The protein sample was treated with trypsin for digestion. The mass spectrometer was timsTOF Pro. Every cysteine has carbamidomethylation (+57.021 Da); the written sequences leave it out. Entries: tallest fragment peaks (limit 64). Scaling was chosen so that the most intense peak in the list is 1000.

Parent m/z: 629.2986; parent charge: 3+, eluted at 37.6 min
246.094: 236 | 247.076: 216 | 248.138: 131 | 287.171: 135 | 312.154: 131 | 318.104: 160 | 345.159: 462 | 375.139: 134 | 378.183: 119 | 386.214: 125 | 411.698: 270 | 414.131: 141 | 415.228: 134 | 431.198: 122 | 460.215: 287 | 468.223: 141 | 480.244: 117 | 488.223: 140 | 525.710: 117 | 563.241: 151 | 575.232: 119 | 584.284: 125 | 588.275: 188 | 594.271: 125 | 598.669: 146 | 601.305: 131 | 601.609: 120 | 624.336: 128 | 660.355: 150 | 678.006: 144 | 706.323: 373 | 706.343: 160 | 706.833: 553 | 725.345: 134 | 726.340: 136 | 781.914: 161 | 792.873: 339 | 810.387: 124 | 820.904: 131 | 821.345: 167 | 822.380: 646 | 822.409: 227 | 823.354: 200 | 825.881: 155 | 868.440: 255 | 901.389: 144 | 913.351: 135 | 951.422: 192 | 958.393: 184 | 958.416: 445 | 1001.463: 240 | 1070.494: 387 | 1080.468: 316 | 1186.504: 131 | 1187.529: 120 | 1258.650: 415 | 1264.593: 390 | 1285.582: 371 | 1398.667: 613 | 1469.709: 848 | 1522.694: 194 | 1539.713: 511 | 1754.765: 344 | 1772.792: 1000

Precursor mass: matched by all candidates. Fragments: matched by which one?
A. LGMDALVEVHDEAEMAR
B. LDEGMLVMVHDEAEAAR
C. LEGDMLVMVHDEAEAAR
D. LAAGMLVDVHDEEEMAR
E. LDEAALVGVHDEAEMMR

Choice A (LGMDALVEVHDEAEMAR). Matched b and y ions: 11 for A, 1 for B, 2 for C, 1 for D and 2 for E.

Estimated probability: 99%
Identified fragments: 431.198 -> int. MDAL, 488.223 -> b(5), 601.305 -> b(6), 706.323 -> y(6), 726.340 -> y(13)-H2O++, 792.873 -> y(14)++, 821.345 -> y(7), 958.416 -> y(8), 1186.504 -> y(10), 1285.582 -> y(11), 1398.667 -> y(12), 1469.709 -> y(13), 1754.765 -> y(16)-H2O, 1772.792 -> y(16)